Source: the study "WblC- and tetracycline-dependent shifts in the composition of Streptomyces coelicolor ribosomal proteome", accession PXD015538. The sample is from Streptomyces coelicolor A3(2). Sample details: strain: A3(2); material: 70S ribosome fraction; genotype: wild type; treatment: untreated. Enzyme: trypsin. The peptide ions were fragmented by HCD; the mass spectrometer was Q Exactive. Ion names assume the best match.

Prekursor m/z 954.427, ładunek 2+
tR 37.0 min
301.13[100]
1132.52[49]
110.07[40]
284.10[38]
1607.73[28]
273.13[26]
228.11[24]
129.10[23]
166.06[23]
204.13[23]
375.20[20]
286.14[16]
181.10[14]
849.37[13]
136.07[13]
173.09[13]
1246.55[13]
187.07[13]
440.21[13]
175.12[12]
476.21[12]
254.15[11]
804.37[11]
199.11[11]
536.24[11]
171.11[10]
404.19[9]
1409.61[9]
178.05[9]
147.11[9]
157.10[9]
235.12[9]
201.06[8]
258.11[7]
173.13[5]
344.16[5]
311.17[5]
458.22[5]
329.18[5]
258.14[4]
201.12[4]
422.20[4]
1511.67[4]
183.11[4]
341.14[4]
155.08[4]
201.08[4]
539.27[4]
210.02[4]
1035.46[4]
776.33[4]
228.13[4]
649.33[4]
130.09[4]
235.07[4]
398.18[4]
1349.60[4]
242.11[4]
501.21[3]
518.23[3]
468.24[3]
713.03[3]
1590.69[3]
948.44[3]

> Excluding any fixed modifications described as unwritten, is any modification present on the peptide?
No, none to report.

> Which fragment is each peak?
imm H 110.07; imm Y 136.07; int PT-CO 171.11; int AE-CO 173.09; y1+ 175.12; int PT-H2O 181.10; int DA 187.07; int PT 199.11; int AE 201.08; int HP 235.12; a2+ 273.13; int VDA 286.14; b2+ 301.13; y3+ 375.20; b3+ 398.18; int PTYN 476.21; y9++ 518.23; b6+ 776.33; y14++ 804.37; y7+ 849.37; y8+ 948.44; y9+ 1035.46; y10+ 1132.52; y11+ 1246.55; y12+ 1409.61; y14-NH3+ 1590.69; y14+ 1607.73

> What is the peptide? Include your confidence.
YHPTYNPSVMEVDAER [99%]